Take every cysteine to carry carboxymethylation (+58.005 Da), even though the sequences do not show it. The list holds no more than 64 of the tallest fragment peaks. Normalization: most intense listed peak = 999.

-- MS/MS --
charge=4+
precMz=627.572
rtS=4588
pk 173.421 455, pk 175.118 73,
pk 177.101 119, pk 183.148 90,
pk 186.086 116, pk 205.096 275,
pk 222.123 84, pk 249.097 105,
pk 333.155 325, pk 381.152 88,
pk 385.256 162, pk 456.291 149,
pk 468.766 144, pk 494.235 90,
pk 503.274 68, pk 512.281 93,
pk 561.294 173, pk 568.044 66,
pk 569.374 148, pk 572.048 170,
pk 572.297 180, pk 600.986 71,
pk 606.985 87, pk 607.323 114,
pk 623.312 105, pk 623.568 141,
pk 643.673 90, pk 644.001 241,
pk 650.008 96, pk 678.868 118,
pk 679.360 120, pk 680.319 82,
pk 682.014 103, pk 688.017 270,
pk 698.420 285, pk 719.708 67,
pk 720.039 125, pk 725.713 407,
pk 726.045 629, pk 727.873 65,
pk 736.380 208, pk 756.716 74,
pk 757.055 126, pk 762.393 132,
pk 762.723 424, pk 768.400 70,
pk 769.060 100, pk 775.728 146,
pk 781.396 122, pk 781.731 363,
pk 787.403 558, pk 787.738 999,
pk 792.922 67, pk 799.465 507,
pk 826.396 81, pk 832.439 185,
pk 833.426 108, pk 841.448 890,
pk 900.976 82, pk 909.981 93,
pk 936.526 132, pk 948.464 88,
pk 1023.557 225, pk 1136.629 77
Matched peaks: 175.12 y1 +R | 385.26 y3 +PL | 456.29 y4 +A | 569.37 y5 +L | 698.42 y6 +E | 799.47 y7 +T | 936.53 y8 +H | 468.77 y8 2+ | 1023.56 y9 +S | 512.28 y9 2+ | 1136.63 y10 +L | 678.87 y12 2+ +GY | 736.38 y13 2+ +D | 792.92 y14 2+ +I | 841.45 y15 2+ +P | 561.29 y15 3+ | 909.98 y16 2+ +H | 606.99 y16 3+ | 688.02 y18 3+ +DQ | 725.71 y19 3+ +L | 768.40 y20 3+ +Q | 787.40 y21 3+ +G | 205.10 b2 +FG | 333.16 b3 +Q | 503.27 y9-H2O 2+ | 727.87 y13-NH3 2+ | 832.44 y15-H2O 2+ | 900.98 y16-H2O 2+ | 177.10 a2 | 623.31 precursor-NH3 4+ | 186.09 int(GQ) | 381.15 int(DQH) | 494.24 int(LDQH) | 607.32 y16 3+ M+1 | 623.57 precursor-NH3 4+ M+1 | 726.05 y19 3+ M+1 | 787.74 y21 3+ M+1
Candidate: FGQLDQHPIDGYLSHTELAPLR
Confidence: 0.99
Mods: none | Molecular formula: C113H171N31O34 | Explained intensity: 68% | Protein match: SPARC (SPARC, P09486) | Specificity: one end was not made by the enzyme | Order not shown by the fragments: D5-Q6, G11-Y12, P20-L21

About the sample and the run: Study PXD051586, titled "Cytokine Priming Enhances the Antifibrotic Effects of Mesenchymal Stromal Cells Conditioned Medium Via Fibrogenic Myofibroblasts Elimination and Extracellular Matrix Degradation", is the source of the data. Sample species: Homo sapiens. Sample conditions: strain: adipose-derived mesenchymal stromal cells; material: conditioned medium; treatment: none (resting); extract: proteins retained on 3 kDa filter. Enzyme: trypsin. The data come from Orbitrap Fusion.